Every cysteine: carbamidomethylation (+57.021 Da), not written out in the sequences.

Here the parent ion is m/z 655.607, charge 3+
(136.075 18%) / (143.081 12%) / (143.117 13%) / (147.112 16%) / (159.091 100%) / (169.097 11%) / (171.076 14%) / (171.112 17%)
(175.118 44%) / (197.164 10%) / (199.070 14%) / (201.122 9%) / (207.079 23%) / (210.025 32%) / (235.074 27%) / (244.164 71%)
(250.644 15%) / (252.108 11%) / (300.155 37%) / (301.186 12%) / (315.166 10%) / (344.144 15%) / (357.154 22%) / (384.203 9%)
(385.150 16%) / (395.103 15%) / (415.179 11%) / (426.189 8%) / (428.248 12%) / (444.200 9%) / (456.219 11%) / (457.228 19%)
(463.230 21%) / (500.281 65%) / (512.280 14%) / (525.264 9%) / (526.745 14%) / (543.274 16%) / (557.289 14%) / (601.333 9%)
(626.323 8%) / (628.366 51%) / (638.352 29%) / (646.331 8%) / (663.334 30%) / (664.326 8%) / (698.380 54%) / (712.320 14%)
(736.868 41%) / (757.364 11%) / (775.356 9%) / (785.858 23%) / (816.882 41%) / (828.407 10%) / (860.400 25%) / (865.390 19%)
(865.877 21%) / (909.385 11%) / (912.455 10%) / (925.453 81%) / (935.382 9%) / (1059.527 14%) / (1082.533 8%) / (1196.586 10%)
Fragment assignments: 500.281 (y4); 698.380 (y6); 175.118 (y1); 736.868 (y13-98(2+)); 816.882 (y14-98(2+)); 663.334 (y12-98(2+)); 235.074 (b2); 860.400 (y15-98(2+)); 207.079 (a2); 785.858 (y13(2+)); 865.877 (y14(2+)); 250.644 (y4(2+)); 395.103 (b3); 712.320 (y12(2+)); 171.076 (b2-64); 909.385 (y15(2+)); 601.333 (y5); 384.203 (y7-98(2+)); 1082.533 (y10-98)
Candidate: M[Oxidation]SCFSRPSMS[Phospho]PTPLDR [0.95]
Formula: C77H126N23O29PS3; Monoisotopic mass: 1963.7992 Da; Share of listed intensity explained: 36%; Backbone bonds with an ion: 8 of 15; Protein: Serine/arginine repetitive matrix protein 2 (Srrm2, Q8BTI8); Location: 2066-2081; Taxon: Mus musculus; Precursor neutral mass: 1963.799 Da

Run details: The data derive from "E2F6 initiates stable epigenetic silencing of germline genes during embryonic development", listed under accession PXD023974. The sample originates from Mus musculus. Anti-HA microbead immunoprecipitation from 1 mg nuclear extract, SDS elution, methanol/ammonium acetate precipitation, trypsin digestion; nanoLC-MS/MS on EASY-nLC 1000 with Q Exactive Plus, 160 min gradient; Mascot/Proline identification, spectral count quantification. Conditions of this sample: strain: E14TG2a embryonic stem cells; material: nuclear extract; genotype: control (no tagged E2F6); treatment: anti-HA immunoprecipitation. Recorded on Q Exactive Plus.